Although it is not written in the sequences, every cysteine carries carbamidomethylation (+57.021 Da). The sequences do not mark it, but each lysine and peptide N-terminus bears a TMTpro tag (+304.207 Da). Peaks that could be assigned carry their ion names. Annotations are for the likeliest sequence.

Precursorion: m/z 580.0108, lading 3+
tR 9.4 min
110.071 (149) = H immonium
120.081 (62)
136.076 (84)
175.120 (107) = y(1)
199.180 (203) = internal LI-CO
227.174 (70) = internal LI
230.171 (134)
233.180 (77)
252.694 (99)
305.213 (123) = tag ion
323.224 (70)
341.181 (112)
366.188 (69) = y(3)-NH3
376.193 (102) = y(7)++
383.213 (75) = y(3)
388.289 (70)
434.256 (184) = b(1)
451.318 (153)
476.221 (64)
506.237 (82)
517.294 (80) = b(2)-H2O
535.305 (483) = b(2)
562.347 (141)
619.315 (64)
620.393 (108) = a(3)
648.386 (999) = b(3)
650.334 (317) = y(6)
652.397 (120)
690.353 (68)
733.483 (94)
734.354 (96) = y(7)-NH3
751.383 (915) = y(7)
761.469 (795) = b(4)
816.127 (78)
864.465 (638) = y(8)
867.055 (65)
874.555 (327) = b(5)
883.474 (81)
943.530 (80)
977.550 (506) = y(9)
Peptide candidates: {"ETLILITN[-17.0265]GLHAR": 0.70, "anything else": 0.30}
Precursor neutral mass: 1737.011 Da

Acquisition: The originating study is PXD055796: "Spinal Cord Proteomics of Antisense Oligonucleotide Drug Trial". Sample source (organism): Homo sapiens. Proteins were proteolysed with trypsin. Which instrument and fragmentation? Orbitrap Astral and HCD.